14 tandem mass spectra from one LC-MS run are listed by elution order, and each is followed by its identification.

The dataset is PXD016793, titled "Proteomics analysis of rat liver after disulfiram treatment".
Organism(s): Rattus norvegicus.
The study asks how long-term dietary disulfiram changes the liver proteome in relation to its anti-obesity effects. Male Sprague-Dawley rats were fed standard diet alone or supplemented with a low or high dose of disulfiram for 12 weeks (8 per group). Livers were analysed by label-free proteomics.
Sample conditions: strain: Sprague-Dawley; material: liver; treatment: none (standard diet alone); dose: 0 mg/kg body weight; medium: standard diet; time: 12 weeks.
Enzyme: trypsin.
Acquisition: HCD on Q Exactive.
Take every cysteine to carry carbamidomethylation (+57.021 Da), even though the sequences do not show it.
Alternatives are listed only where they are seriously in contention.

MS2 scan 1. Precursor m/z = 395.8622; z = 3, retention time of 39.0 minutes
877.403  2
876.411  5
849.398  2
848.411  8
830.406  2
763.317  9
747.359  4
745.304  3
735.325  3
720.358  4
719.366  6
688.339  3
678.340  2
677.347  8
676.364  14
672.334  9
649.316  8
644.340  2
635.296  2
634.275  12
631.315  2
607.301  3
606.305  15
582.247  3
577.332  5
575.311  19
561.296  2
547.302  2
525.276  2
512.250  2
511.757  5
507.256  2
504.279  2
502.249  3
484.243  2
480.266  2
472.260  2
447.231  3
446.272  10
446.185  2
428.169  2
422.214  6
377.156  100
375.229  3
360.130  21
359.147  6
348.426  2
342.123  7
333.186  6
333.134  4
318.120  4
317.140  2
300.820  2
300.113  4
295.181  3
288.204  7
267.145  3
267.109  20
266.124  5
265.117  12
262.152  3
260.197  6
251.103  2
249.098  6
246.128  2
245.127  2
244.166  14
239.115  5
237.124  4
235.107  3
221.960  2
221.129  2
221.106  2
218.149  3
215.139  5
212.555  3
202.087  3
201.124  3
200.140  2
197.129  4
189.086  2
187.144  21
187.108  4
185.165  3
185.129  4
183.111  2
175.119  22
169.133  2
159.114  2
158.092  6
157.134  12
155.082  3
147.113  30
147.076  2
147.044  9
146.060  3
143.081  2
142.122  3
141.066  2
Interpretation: YECRPGYIK 90%
PTMs: only the fixed ones
Formula: C53H80N14O15S
Backbone bonds with an ion: 6 of 8
Neutral mass: 1184.565 Da
Peak assignments:
147.113 y1
260.197 y2
265.117 a2
447.231 y7(2+)
511.757 y8(2+)
577.332 y5
735.325 a6
745.304 b6-H2O
763.317 b6

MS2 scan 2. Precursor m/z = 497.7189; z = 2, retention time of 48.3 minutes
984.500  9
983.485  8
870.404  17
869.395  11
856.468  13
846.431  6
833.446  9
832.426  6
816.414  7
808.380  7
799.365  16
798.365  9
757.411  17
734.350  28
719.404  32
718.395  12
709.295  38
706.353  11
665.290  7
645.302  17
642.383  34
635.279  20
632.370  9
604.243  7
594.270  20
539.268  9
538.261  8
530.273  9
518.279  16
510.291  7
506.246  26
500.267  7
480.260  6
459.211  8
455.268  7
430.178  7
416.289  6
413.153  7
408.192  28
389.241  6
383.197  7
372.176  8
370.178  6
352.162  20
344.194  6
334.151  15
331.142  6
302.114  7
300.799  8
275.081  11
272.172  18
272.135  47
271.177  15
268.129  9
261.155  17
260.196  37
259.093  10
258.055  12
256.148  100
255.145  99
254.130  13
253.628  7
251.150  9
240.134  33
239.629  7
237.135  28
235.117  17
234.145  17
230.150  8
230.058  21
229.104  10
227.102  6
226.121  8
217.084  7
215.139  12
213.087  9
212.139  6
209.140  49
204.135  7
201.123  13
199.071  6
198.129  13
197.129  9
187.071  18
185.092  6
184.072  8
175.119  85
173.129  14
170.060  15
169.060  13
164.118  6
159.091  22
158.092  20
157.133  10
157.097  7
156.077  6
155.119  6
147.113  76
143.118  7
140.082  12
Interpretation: EGVDWM(+15.99)NK 99%
PTMs: oxidation on M6
Formula: C42H63N11O15S
Backbone bonds with an ion: 6 of 7
Neutral mass: 993.423 Da
Peak assignments:
147.113 y1
159.091 imm W
169.060 b2-H2O
187.071 b2
261.155 y2
268.129 b3-H2O
344.194 y3-CH4SO
408.192 y3
530.273 y4-CH4SO
594.270 y4
645.302 y5-CH4SO
709.295 y5

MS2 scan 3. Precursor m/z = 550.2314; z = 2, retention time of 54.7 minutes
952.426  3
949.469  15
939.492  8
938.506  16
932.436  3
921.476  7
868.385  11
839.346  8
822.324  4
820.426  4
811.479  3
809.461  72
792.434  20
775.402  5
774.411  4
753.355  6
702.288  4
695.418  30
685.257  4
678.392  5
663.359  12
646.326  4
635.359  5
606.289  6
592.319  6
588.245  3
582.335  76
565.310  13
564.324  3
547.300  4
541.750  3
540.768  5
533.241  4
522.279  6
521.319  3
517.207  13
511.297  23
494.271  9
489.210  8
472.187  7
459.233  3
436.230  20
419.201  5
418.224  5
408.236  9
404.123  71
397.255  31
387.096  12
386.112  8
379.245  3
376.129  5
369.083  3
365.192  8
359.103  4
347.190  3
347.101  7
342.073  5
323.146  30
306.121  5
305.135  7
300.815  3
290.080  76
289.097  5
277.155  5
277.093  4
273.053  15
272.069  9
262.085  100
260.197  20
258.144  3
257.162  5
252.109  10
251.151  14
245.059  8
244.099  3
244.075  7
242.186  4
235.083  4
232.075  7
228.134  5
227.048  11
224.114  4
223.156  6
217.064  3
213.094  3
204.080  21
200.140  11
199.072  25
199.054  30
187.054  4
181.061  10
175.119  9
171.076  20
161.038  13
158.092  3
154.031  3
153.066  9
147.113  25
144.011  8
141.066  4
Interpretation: CADFGMAAEK 90%
PTMs: only the fixed ones
Formula: C45H70N12O16S2
Backbone bonds with an ion: 6 of 9
Neutral mass: 1098.448 Da
Peak assignments:
147.113 y1
204.080 a2
232.075 b2
258.144 y2-H2O
347.101 b3
347.190 y3
418.224 y4
606.289 y6
753.355 y7
868.385 y8

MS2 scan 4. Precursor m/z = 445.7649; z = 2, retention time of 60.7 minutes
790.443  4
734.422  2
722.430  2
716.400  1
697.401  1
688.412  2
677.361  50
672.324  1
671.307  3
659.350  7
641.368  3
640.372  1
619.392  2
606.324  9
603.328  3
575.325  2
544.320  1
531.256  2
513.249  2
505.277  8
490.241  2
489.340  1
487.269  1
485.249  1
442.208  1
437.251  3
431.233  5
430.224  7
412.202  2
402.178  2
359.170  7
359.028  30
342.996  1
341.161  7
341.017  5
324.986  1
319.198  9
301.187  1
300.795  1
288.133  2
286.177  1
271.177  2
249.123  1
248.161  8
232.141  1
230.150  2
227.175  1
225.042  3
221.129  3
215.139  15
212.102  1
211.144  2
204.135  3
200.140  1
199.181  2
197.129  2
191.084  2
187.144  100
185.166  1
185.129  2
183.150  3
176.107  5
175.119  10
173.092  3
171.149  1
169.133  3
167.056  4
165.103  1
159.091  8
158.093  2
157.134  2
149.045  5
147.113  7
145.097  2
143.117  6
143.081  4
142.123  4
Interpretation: RDFAIIR 90%
PTMs: none
Formula: C40H67N13O10
Backbone bonds with an ion: 5 of 6
Neutral mass: 889.515 Da
Peak assignments:
158.093 y1-NH3
175.119 y1
271.177 y2-NH3
402.178 b3-NH3
437.251 precursor-NH3(2+)
490.241 b4
603.328 b5
619.392 y5
688.412 a6
716.400 b6
734.422 y6

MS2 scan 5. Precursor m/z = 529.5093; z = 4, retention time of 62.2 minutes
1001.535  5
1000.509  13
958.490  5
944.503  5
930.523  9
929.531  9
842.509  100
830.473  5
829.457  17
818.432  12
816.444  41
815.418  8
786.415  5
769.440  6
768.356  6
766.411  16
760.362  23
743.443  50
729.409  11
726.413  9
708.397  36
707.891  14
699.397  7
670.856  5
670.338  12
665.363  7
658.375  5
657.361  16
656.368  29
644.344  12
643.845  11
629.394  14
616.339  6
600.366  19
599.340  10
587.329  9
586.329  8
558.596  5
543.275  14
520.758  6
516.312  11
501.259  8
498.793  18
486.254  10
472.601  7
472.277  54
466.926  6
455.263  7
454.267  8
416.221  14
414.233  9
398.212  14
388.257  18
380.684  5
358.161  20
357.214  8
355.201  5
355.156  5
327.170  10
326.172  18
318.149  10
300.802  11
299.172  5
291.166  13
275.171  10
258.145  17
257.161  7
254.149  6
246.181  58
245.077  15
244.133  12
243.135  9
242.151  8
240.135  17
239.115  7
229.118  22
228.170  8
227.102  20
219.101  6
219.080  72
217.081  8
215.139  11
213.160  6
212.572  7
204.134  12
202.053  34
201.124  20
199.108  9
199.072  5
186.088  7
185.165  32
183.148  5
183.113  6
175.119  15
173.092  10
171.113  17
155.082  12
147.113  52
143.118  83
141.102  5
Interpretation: IVETHNEEYPHTFQVSGK 90%
PTMs: none
Formula: C94H139N25O31
Backbone bonds with an ion: 8 of 17
Neutral mass: 2114.008 Da
Peak assignments:
147.113 y1
185.165 a2
204.134 y2
213.160 b2
291.166 y3
665.363 y6
766.411 y7
768.356 y13(2+)
1000.509 y9

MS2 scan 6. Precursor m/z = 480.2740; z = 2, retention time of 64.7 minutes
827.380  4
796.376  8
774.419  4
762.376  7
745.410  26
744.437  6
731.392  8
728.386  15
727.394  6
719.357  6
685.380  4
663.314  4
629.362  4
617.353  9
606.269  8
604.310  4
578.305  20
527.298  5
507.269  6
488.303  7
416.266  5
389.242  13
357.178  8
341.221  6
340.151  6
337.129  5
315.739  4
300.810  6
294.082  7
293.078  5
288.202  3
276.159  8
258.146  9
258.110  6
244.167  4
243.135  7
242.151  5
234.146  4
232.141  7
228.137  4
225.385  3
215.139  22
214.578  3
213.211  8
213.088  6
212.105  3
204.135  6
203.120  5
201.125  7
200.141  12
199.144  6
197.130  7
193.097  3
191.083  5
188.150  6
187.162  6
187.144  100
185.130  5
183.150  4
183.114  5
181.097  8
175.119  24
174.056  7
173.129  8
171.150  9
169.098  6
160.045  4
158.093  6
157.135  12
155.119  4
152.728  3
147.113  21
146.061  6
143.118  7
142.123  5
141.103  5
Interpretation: TLQEVLEK 99%
PTMs: none
Formula: C42H74N10O15
Backbone bonds with an ion: 6 of 7
Neutral mass: 958.533 Da
Peak assignments:
147.113 y1
187.144 a2
197.130 b2-H2O
215.139 b2
258.146 y2-H2O
276.159 y2
357.178 internal QEV
389.242 y3
488.303 y4
617.353 y5
727.394 y6-H2O
728.386 y6-NH3
745.410 y6

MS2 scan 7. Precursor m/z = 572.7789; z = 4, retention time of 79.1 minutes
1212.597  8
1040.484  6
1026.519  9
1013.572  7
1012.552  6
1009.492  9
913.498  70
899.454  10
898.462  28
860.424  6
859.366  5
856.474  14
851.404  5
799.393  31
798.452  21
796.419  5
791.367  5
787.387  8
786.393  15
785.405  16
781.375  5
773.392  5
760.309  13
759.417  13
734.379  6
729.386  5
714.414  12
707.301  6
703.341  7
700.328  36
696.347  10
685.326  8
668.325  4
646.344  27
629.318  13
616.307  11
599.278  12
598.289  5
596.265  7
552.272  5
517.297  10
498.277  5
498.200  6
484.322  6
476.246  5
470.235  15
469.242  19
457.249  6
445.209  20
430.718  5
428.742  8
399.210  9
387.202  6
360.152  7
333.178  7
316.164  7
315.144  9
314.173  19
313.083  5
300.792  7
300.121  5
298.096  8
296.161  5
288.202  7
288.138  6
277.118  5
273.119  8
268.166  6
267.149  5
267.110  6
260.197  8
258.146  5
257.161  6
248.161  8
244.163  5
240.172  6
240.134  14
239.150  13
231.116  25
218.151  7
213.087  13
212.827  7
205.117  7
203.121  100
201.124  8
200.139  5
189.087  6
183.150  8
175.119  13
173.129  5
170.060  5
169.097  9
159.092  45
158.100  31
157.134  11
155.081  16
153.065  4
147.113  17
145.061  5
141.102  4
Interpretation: KQPDFSTSGQWQVVTEHEGK 99%
PTMs: none
Formula: C100H150N28O34
Backbone bonds with an ion: 13 of 19
Neutral mass: 2287.086 Da
Peak assignments:
147.113 y1
159.092 imm W
169.097 b3-NH3(2+)
239.150 b2-H2O
240.134 b2-NH3
257.161 b2
273.119 internal SGQ
333.178 y3
469.242 b4
470.235 y4
599.278 y5
616.307 b5
685.326 b6-H2O
700.328 y6
703.341 b6
781.375 y7-H2O
799.393 y7
898.462 y8
1009.492 y9-NH3
1026.519 y9
1212.597 y10

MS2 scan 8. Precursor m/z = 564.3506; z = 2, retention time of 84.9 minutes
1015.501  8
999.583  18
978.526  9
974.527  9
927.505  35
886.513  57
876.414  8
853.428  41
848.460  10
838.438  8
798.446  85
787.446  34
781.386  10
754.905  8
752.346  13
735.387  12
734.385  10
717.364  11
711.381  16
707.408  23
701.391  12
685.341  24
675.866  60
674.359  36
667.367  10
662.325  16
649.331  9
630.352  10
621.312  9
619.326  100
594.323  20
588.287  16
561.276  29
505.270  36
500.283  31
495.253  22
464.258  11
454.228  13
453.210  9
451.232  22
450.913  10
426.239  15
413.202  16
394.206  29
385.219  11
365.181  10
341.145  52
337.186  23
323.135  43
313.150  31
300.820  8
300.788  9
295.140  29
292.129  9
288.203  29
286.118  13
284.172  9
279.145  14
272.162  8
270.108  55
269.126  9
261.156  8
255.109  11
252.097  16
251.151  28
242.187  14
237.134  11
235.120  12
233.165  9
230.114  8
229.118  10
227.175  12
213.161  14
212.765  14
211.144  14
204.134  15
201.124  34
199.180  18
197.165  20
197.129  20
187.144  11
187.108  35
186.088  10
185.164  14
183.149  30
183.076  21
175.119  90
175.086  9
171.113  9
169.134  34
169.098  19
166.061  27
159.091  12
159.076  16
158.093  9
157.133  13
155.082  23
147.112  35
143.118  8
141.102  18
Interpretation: KIVILGGNWK 90%
PTMs: none
Formula: C54H90N14O12
Backbone bonds with an ion: 6 of 9
Neutral mass: 1126.687 Da
Peak assignments:
147.112 y1
159.091 imm W
242.187 b2
561.276 y5
674.359 y6
787.446 y7
886.513 y8
999.583 y9

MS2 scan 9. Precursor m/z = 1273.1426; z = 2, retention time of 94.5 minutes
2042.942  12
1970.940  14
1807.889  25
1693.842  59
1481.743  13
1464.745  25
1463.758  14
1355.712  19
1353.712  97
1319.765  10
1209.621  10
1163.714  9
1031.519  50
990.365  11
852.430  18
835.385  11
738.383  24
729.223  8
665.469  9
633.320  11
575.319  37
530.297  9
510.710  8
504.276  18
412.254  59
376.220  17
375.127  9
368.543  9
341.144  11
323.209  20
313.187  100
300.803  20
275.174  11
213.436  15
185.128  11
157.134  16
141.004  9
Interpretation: AIQVYYNPDQPPKPGMIEGATQK 99%
PTMs: none
Formula: C114H177N29O35S
Backbone bonds with an ion: 12 of 22
Neutral mass: 2544.271 Da
Peak assignments:
157.134 a2
185.128 b2
275.174 y2
313.187 b3
323.209 internal PPK
341.144 internal PDQ
376.220 y3
412.254 b4
504.276 y5
575.319 b5
633.320 y6
738.383 b6
835.385 b7-NH3
852.430 b7
1031.519 y10
1353.712 y13
1463.758 y14-H2O
1464.745 y14-NH3
1693.842 y16
1807.889 y17
1970.940 y18

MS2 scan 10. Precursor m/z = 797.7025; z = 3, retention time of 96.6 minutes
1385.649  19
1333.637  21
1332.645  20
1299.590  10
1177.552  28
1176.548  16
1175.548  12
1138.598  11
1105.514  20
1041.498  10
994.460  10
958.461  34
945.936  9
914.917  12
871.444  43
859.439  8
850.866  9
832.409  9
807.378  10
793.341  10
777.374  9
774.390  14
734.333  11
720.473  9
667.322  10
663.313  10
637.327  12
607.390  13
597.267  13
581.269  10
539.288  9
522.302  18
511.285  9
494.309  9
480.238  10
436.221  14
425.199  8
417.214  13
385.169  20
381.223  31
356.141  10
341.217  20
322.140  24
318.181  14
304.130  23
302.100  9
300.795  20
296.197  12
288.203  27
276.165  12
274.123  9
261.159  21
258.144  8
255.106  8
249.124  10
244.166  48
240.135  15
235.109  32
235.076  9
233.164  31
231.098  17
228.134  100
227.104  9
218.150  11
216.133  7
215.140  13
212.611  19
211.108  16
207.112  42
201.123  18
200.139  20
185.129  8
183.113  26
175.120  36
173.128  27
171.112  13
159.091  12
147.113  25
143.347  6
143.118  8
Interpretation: YASIEKNGEFFM(+15.99)SPHDFVTR 90%
PTMs: oxidation on M12
Formula: C108H155N27O33S
Backbone bonds with an ion: 10 of 19
Neutral mass: 2390.086 Da
Peak assignments:
175.120 y1
207.112 a2
235.109 b2
276.165 y2
304.130 b3-H2O
322.140 b3
417.214 b4-H2O
436.221 y7(2+)
522.302 y4
637.327 y5
774.390 y6
871.444 y7
958.461 y8
1105.514 y9

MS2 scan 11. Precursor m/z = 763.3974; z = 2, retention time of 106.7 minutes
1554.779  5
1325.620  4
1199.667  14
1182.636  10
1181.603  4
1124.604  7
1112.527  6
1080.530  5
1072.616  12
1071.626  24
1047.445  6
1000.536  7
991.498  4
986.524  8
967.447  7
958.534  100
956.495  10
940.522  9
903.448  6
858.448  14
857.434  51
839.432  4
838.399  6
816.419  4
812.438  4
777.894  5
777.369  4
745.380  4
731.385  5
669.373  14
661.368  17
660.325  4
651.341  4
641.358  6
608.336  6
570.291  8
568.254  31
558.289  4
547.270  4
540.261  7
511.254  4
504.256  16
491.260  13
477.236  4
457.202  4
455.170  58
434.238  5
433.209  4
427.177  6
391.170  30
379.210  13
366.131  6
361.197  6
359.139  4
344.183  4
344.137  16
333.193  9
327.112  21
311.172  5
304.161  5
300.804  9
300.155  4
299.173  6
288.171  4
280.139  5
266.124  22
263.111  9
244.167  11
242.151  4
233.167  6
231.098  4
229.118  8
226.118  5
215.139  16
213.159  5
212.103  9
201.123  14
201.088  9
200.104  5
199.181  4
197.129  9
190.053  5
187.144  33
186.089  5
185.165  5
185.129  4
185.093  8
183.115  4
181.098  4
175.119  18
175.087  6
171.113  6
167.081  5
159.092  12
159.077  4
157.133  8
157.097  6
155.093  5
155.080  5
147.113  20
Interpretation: (+42.01)-M(+15.99)HQIPTVGLGTWK 99%
PTMs: acetylation on the N-terminus and oxidation on M1
Formula: C69H108N18O19S
Backbone bonds with an ion: 9 of 12
Neutral mass: 1524.780 Da
Peak assignments:
147.113 y1
159.092 imm W
190.053 b1
263.111 b2-CH4SO
327.112 b2
333.193 y2
379.210 internal HQI
391.170 b3-CH4SO
427.177 a3
433.209 b7(2+)
434.238 y3
455.170 b3
491.260 y4
504.256 b4-CH4SO
540.261 a4
568.254 b4
661.368 y6
858.448 b8-CH4SO
940.522 y9-H2O
958.534 y9
1071.626 y10
1182.636 y11-NH3
1199.667 y11

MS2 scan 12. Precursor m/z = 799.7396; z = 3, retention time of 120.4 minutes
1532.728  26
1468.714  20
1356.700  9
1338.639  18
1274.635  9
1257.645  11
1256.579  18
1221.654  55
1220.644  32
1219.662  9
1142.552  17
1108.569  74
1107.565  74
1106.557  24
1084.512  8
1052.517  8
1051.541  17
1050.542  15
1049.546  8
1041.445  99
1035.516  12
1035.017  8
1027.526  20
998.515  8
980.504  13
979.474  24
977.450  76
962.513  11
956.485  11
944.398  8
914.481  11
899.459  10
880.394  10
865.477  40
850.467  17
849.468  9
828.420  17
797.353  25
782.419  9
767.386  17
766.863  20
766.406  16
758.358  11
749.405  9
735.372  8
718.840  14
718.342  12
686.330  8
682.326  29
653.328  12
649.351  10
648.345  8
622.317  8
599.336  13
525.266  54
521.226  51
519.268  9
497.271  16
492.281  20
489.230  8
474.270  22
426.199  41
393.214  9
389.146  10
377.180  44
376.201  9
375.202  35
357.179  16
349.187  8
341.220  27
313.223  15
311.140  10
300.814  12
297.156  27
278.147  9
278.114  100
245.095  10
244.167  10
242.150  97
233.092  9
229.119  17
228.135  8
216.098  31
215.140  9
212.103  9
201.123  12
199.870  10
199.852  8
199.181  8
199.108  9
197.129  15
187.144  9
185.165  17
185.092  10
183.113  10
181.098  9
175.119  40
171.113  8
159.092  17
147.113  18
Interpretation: GAIVPAQEVPPPTVPM(+15.99)DYSWAR 99%
PTMs: oxidation on M16
Formula: C109H165N27O32S
Backbone bonds with an ion: 12 of 21
Neutral mass: 2396.197 Da
Peak assignments:
159.092 imm W
175.119 y1
242.150 b3
297.156 internal PAQ
313.223 a4
341.220 b4
357.179 internal QEV
393.214 internal PPPT
426.199 internal PAQE
489.230 y8-CH4SO(2+)
492.281 internal PPPTV
519.268 y4
521.226 y8(2+)
525.266 internal PAQEV
622.317 internal PAQEVP
682.326 y5
718.342 y12(2+)
718.840 y12(2+) isotope
758.358 y13-NH3(2+)
766.406 b8
766.863 y13(2+)
797.353 y6
865.477 b9
880.394 y7-CH4SO
944.398 y7
962.513 b10
977.450 y8-CH4SO
1041.445 y8
1338.639 y11
1468.714 y13-CH4SO
1532.728 y13

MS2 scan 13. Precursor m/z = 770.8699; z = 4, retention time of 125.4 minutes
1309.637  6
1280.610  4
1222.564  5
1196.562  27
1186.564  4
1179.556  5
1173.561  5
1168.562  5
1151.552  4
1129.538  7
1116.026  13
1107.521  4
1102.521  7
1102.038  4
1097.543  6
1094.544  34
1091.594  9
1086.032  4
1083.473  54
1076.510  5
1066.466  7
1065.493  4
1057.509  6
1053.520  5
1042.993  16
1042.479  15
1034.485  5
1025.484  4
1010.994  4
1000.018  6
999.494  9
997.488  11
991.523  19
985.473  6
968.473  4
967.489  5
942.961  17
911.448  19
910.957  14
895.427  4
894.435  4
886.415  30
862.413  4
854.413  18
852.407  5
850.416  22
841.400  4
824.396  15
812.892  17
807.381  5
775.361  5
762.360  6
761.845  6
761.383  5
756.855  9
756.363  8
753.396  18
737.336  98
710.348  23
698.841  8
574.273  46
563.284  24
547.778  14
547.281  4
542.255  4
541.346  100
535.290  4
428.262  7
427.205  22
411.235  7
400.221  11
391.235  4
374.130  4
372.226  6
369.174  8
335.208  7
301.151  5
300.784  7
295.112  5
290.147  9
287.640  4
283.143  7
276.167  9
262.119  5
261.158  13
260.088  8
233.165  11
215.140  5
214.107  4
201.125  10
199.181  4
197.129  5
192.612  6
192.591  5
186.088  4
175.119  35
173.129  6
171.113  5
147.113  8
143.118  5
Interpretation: KGDVYFNSGDLLM(+15.99)IDRENFIYFHDR 99%
PTMs: oxidation on M13
Formula: C139H202N36O42S
Backbone bonds with an ion: 19 of 24
Neutral mass: 3079.450 Da
Peak assignments:
175.119 y1
214.107 y3(2+)
233.165 internal FI-CO
260.088 internal SGD
261.158 internal FI
262.119 internal FN
283.143 b3-H2O
287.640 y4(2+)
290.147 y2
301.151 b3
369.174 y5(2+)
372.226 a4
374.130 internal NSGD
400.221 b4
427.205 y3
535.290 a5
563.284 b5
574.273 y4
698.841 y10(2+)
710.348 b6
737.336 y5
756.363 y11(2+)
812.892 y12(2+)
824.396 b7
850.416 y6
854.413 y13-CH4SO(2+)
886.415 y13(2+)
894.435 y21(3+)
910.957 y14-CH4SO(2+)
942.961 y14(2+)
985.473 b17(2+)
997.488 y7
999.494 y15(2+)
1042.479 b18(2+)
1076.510 y17-H2O(2+)
1083.473 b10
1107.521 b19-NH3(2+)
1116.026 b19(2+)
1168.562 a11
1196.562 b11
1222.564 y9-H2O
1309.637 b12

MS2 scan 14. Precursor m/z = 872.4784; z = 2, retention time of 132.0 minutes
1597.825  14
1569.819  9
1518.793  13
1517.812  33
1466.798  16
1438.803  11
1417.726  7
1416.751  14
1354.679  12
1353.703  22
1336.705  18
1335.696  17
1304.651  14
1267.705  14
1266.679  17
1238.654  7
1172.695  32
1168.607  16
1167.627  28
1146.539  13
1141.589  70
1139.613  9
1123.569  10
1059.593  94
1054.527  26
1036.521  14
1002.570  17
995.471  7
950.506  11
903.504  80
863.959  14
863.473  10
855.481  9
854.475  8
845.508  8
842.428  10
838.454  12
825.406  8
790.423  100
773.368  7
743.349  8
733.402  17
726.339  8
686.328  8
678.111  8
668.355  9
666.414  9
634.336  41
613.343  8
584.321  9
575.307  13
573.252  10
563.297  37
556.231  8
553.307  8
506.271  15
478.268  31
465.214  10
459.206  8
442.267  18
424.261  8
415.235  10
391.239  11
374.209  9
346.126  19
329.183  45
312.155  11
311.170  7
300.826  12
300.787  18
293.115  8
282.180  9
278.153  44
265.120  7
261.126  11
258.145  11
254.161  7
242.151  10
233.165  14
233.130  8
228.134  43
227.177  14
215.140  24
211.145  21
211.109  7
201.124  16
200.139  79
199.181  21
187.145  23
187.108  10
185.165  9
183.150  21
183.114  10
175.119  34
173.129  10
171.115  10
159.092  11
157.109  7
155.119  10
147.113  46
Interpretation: RPWIIGDESIVSLMK 99%
PTMs: none
Formula: C79H130N20O22S
Backbone bonds with an ion: 9 of 14
Neutral mass: 1742.942 Da
Peak assignments:
147.113 y1
159.092 imm W
254.161 b2
261.126 y2-NH3
278.153 y2
374.209 y3-NH3
391.239 y3
478.268 y4
575.307 b10-H2O(2+)
584.321 b10(2+)
666.414 b5
668.355 b12-H2O(2+)
790.423 b14-H2O(2+)
838.454 b7
863.473 precursor-H2O(2+)
863.959 precursor-NH3(2+)
1036.521 b9-H2O
1054.527 b9
1139.613 a10
1167.627 b10
1266.679 b11
1335.696 b12-H2O
1336.705 b12-NH3
1353.703 b12
1438.803 a13
1466.798 b13
1569.819 y14-H2O
1597.825 b14